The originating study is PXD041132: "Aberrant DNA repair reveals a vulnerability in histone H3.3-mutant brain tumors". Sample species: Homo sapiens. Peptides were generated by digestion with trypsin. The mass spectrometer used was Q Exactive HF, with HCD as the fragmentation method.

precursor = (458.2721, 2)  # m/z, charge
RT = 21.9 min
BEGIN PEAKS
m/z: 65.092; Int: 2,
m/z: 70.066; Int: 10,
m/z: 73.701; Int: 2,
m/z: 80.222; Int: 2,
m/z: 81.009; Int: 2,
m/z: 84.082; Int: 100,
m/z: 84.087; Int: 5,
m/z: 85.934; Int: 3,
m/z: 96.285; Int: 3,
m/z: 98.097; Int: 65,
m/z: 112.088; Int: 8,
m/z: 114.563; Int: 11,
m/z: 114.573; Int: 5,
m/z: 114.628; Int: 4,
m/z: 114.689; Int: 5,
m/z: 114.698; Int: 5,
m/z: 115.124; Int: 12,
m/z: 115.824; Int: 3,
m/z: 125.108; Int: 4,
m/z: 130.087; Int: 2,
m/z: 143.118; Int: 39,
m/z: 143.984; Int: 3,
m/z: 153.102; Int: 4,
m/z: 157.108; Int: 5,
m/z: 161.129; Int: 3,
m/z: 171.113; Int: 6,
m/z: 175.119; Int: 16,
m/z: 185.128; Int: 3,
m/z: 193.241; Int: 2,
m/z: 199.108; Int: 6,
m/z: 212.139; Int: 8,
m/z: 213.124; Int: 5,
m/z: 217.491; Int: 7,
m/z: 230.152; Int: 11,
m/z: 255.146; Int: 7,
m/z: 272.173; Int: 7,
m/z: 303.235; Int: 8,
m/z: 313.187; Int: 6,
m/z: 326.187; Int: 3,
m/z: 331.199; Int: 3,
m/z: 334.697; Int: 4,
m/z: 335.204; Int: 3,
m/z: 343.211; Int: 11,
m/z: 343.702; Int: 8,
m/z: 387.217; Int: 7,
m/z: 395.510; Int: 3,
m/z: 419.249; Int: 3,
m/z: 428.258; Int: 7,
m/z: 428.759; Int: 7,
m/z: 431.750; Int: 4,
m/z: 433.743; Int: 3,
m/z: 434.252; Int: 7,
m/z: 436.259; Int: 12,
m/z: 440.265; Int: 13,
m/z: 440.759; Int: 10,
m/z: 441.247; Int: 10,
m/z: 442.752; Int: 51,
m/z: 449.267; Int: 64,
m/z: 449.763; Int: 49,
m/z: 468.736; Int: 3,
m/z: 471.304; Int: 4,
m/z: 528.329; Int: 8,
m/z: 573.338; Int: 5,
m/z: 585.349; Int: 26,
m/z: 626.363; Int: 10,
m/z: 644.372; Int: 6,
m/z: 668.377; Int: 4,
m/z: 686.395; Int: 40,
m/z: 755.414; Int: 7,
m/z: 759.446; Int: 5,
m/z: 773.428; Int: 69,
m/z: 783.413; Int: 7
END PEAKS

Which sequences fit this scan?
K(+14.02)STGGKAPR
Confidence: good, 90%

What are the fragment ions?
175.12  y1
272.17  y2
343.21  y3
471.30  y4
528.33  y5
585.35  y6
686.40  y7
343.70  y7++
773.43  y8
387.22  y8++
230.15  b2
331.20  b3
573.34  b6
644.37  b7
157.11  y1-H2O
255.15  y2-NH3
326.19  y3-NH3
668.38  y7-H2O
334.70  y7-H2O++
755.41  y8-H2O
212.14  b2-H2O
213.12  b2-NH3
313.19  b3-H2O
626.36  b7-H2O
115.12  a1
449.27  precursor-H2O++
449.76  precursor-NH3++
70.07  imm P
84.08  imm K-NH3
112.09  imm R-NH3

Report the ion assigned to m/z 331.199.
The ion b3 accounts for m/z 331.199: the first 3 residues (KST), charge 1+.